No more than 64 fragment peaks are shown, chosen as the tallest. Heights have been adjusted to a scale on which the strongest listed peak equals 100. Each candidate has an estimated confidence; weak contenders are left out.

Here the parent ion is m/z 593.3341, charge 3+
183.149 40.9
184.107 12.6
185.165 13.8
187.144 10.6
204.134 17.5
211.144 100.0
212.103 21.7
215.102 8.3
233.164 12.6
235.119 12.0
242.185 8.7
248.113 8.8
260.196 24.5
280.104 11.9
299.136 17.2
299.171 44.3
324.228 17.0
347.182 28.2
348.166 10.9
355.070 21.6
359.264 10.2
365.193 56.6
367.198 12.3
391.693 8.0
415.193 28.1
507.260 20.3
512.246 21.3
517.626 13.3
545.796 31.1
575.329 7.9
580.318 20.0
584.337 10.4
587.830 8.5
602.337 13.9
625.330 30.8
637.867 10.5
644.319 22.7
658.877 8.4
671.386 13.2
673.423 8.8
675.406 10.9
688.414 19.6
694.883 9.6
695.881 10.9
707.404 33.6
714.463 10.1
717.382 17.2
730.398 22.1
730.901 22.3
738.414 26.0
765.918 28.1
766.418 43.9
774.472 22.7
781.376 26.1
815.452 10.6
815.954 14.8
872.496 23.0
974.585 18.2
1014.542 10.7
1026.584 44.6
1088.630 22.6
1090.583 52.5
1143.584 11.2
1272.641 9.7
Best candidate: LNHPLIPLVHHGM[Oxidation]VGK
Chance of being right: 99%
Theoretical neutral mass: 1776.9821 Da
Share of listed intensity explained: 37%
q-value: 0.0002
Source protein: Bacteriochlorophyll a protein (fmoA, Q46393)
Species: Chlorobaculum tepidum
Termini: one end was not made by the enzyme
Peak annotations: 365.19 (b3) | 1090.58 (y10) | 1026.58 (y10-CH4SO) | 707.40 (y13^2+) | 545.80 (y10^2+) | 347.18 (b3-H2O) | 781.38 (y7) | 644.32 (y6) | 507.26 (y5) | 580.32 (y6-CH4SO) | 688.41 (b6) | 204.13 (y2) | 717.38 (y7-CH4SO) | 324.23 (internal PLI) | 602.34 (y11^2+) | 517.63 (y14^3+) | 671.39 (b6-NH3) | 675.41 (y13-CH4SO^2+) | 348.17 (b3-NH3) | 658.88 (y12^2+) | 575.33 (b5)

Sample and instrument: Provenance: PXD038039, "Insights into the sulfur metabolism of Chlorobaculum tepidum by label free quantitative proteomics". Organism of origin: Chlorobaculum tepidum TLS. Lysis in S-TRAP buffer, TCEP/IAA, S-TRAP digestion, C18 desalting; nanoLC (C18, 45 min gradient for globules, 180 min for cells) on Orbitrap Fusion Lumos, DDA, HCD. Recorded for this sample: material: whole cell lysate; time: 20 hours post incubation. Proteins were digested with trypsin. Fragmentation by HCD.